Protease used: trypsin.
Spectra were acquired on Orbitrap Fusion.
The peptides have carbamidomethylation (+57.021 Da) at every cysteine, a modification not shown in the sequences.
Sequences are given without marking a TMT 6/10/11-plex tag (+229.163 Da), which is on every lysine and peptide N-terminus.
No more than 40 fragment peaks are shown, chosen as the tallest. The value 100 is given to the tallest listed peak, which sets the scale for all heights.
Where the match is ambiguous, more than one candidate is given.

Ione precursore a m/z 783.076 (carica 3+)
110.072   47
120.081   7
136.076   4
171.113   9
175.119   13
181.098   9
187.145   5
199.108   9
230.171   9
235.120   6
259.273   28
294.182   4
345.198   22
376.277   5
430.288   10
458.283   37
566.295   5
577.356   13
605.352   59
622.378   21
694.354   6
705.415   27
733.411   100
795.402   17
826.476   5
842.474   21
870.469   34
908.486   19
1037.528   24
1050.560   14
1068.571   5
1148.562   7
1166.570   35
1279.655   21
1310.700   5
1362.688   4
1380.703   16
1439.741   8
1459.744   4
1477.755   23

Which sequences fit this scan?
* DLFQHPTIEELTQYVER 99%

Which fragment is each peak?
y1 +R at 175.119, y4 +YVE at 566.295, y5 +Q at 694.354, y6 +T at 795.402, y7 +L at 908.486, y8 +E at 1037.528, y9 +E at 1166.570, y10 +I at 1279.655, y11 +T at 1380.703, y12 +P at 1477.755, b1 +D at 345.198, b2 +L at 458.283, b3 +F at 605.352, b4 +Q at 733.411, b5 +H at 870.469, b7 +PT at 1068.571, b9 +IE at 1310.700, b10 +E at 1439.741, y9-H2O at 1148.562, y11-H2O at 1362.688, y12-H2O at 1459.744, b7-H2O at 1050.560, a2 at 430.288, a3 at 577.356, a4 at 705.415, a5 at 842.474, PT-CO internal at 171.113, PT-H2O internal at 181.098, PT internal at 199.108, HP internal at 235.120, imm H at 110.072, imm F at 120.081, imm Y at 136.076, cleaved tag at 230.171

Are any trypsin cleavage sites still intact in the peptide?
No missed cleavages.